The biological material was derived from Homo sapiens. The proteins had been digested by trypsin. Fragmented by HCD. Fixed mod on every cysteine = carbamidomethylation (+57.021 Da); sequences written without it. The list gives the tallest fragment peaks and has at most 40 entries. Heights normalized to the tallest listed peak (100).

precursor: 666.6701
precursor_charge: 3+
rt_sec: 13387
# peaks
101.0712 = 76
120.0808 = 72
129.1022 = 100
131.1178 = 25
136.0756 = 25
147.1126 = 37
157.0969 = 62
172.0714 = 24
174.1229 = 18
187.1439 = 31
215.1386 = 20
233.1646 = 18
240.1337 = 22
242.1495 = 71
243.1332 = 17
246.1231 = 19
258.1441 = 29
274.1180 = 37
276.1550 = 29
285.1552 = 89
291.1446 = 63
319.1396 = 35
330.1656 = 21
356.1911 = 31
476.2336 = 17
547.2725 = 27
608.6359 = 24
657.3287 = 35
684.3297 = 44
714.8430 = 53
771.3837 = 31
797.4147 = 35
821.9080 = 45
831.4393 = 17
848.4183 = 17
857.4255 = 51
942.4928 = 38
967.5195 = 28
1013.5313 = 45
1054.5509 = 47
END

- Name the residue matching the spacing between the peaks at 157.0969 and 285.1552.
  The spacing of 128.0583 matches glutamine (Q), whose residue mass is 128.0586.

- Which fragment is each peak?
  147.1126 y1 +K
276.1550 y2 +E
476.2336 y4 +AE
547.2725 y5 +A
684.3297 y6 +H
797.4147 y7 +I
967.5195 y9 +GI
1054.5509 y10 +S
657.3287 y12²⁺ +MQ
714.8430 y13²⁺ +D
771.3837 y14²⁺ +L
821.9080 y15²⁺ +T
857.4255 y16²⁺ +A
157.0969 b1 +[Carbamyl]-L
285.1552 b2 +Q
356.1911 b3 +A
258.1441 y2-H2O
848.4183 y16-H2O²⁺
129.1022 a1
187.1439 int(TL-CO)
215.1386 int(TL)
330.1656 int(TLD)
101.0712 Imm-Q

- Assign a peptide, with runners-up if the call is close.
  [Carbamyl]-LQATLDMQSGIIHAAEEK (99%)